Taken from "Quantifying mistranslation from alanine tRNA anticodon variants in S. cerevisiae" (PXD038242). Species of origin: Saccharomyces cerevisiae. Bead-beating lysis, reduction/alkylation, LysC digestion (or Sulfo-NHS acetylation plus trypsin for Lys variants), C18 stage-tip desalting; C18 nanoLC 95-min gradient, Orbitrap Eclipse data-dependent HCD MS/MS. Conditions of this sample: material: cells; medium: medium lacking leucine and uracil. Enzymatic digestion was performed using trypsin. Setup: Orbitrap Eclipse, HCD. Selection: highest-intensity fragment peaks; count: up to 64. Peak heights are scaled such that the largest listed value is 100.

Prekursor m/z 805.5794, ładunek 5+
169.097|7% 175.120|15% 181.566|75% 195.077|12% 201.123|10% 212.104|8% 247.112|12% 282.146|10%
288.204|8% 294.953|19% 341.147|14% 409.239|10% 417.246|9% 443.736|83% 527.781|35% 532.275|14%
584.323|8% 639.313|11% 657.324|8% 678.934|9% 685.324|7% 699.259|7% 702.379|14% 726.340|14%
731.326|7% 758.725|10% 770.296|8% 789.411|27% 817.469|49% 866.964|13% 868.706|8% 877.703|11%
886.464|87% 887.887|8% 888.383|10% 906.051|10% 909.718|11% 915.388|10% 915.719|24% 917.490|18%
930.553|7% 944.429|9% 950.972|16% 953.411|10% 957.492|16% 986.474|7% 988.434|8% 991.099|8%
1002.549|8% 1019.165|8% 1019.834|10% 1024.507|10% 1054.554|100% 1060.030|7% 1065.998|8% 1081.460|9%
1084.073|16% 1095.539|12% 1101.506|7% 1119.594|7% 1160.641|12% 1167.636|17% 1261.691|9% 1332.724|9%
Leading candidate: NPENEDAAEGEAEEHYYFHFLNHILPAPSK(+42.01)DEIR
Certainty: good
PTMs: acetylation on K30 | Chemical formula: C179H255N47O60 | Theoretical neutral mass: 4022.8347 Da | Bond coverage: 14 of 33 | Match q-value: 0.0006
Assigned peaks: 1054.55 is y9, 886.46 is y7, 443.74 is y7(2+), 527.78 is y9(2+), 789.41 is y6, 915.72 is b23(3+) isotope, 1167.64 is y10, 175.12 is y1, 532.28 is y4, 702.38 is y5, 341.15 is b3, 195.08 is b2-NH3, 915.39 is b23(3+), 417.25 is y3, 212.10 is b2, 288.20 is y2, 584.32 is y10(2+), 770.30 is b7, 699.26 is b6, 169.10 is internal PA